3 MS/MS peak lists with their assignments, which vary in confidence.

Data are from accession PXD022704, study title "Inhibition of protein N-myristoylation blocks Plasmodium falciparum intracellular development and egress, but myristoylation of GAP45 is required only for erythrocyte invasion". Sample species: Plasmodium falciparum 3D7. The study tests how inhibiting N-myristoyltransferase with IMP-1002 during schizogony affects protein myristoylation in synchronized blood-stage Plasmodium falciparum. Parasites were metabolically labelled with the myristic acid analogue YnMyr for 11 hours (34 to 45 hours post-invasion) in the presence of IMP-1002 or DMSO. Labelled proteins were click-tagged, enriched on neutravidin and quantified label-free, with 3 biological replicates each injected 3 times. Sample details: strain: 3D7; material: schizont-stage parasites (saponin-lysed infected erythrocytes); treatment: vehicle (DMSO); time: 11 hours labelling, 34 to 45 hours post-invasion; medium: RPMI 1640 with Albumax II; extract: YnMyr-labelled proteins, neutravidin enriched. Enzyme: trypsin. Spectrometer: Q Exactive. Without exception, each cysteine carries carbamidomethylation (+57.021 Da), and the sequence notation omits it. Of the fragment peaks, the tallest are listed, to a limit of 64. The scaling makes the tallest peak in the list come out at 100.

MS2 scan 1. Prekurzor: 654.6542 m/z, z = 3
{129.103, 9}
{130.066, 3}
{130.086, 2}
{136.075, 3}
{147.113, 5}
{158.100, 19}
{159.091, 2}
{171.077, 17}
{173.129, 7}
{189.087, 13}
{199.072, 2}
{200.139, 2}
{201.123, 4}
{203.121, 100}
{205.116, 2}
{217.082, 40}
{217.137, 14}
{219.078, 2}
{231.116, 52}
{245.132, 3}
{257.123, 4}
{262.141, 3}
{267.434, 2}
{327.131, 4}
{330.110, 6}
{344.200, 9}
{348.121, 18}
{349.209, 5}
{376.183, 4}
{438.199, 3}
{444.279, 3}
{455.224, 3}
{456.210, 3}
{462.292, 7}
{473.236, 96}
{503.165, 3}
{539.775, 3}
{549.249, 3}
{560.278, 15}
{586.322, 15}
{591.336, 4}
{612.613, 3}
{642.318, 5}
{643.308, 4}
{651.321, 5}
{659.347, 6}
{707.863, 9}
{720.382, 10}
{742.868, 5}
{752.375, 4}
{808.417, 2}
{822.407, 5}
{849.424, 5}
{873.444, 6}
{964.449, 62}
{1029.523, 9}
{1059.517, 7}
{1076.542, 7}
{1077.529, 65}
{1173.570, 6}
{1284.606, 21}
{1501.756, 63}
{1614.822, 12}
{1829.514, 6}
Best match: TDMLSLQNEESKIPNDK
Estimated confidence: low, 50%
Other contenders: TDMLSIQNEESKIPNDK (low, 50%)
The sequence fits with Ile and with Leu.
Precursor neutral mass: 1960.941 Da
Labelled peaks for the first candidate:
mz,ion
147.113,y1 +K
262.141,y2 +D
376.183,y3 +N
473.236,y4 +P
586.322,y5 +I
1059.517,y9
1173.570,y10 +N
651.321,y11++ +Q
707.863,y12++ +L
1501.756,y13 +S
1614.822,y14 +L
873.444,y15++ +M
217.082,b2 +TD
348.121,b3 +M
129.103,y1-H2O
130.086,y1-NH3
455.224,y4-H2O
456.210,y4-NH3
1284.606,y11-NH3
642.318,y11-H2O++
742.868,y13-NH3++
199.072,b2-H2O
330.110,b3-H2O
643.308,b6-H2O
189.087,a2
173.129,internal LS-CO
201.123,internal LS
217.137,internal ML-CO
245.132,internal ML
327.131,internal PND

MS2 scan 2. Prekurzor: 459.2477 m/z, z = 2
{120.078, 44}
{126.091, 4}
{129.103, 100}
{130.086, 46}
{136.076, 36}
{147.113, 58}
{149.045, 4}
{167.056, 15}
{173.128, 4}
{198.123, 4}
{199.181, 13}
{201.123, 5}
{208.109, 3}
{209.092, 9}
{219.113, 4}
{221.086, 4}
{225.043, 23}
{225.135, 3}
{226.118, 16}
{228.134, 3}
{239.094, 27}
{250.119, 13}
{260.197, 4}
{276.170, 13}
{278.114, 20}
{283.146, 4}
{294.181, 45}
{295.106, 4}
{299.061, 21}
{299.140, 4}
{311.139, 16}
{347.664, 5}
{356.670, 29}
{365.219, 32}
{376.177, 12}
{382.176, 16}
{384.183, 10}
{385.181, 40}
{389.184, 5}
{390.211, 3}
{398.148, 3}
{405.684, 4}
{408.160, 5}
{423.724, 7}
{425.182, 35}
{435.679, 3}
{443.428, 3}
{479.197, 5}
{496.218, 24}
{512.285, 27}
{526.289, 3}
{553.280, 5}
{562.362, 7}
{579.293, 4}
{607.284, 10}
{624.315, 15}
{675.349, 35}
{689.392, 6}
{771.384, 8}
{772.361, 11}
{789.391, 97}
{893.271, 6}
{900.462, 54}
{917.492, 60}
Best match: KNYFAFK
Estimated confidence: very high, 99%
Other contenders: none
PTMs: none | Calculated monoisotopic mass: 916.4807 Da | Precursor neutral mass: 916.481 Da
Labelled peaks:
mz,ion
147.113,y1 +K
294.181,y2 +F
365.219,y3 +A
512.285,y4 +F
675.349,y5 +Y
789.391,y6 +N
553.280,b4
624.315,b5 +A
771.384,b6 +F
129.103,y1-H2O
130.086,y1-NH3
276.170,y2-H2O
772.361,y6-NH3
225.135,b2-H2O
226.118,b2-NH3
389.184,b3-NH3
607.284,b5-NH3
917.492,parent
219.113,internal FA
250.119,internal NY-CO
278.114,internal NY
283.146,internal YF-CO
311.139,internal YF
382.176,internal YFA
425.182,internal NYF
496.218,internal NYFA
120.078,Imm-F
136.076,Imm-Y

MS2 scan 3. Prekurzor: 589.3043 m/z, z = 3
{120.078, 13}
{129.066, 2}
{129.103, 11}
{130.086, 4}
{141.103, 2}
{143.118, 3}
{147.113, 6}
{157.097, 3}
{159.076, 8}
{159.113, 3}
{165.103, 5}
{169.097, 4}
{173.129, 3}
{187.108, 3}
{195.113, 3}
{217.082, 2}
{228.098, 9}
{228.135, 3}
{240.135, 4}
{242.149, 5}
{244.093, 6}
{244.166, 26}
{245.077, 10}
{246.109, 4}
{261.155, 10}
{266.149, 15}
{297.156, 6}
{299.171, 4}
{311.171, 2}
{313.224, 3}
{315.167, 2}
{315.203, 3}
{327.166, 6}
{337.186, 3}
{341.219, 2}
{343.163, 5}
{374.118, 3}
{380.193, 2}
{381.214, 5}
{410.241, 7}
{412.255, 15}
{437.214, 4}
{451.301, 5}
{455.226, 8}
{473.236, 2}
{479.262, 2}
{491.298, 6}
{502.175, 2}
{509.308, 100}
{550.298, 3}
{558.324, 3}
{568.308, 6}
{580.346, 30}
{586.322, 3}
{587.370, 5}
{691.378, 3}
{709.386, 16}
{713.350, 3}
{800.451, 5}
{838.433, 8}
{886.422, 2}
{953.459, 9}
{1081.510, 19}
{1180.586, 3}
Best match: SASVAGIVGADEEAPPAPK
Estimated confidence: very high, 99%
Other contenders: none
PTMs: none | Calculated monoisotopic mass: 1764.8894 Da | Precursor neutral mass: 1764.891 Da
Labelled peaks:
mz,ion
147.113,y1 +K
244.166,y2 +P
315.203,y3 +A
412.255,y4 +P
509.308,y5 +P
580.346,y6 +A
709.386,y7 +E
838.433,y8 +E
953.459,y9 +D
1081.510,y11 +GA
1180.586,y12 +V
159.076,b2 +SA
246.109,b3 +S
473.236,b6 +VAG
586.322,b7 +I
129.103,y1-H2O
130.086,y1-NH3
691.378,y7-H2O
228.098,b3-H2O
327.166,b4-H2O
455.226,b6-H2O
568.308,b7-H2O
558.324,a7
129.066,internal AG
141.103,internal AP-CO
157.097,internal VG
159.113,internal SV-CO
169.097,internal AP
187.108,internal SV
195.113,internal PP
217.082,internal DE-CO
228.135,internal VAG
242.149,internal AGI
244.093,internal GAD
245.077,internal DE
266.149,internal APP
315.167,internal SVAG
337.186,internal APPA
341.219,internal VAGI
343.163,internal VGAD
374.118,internal DEE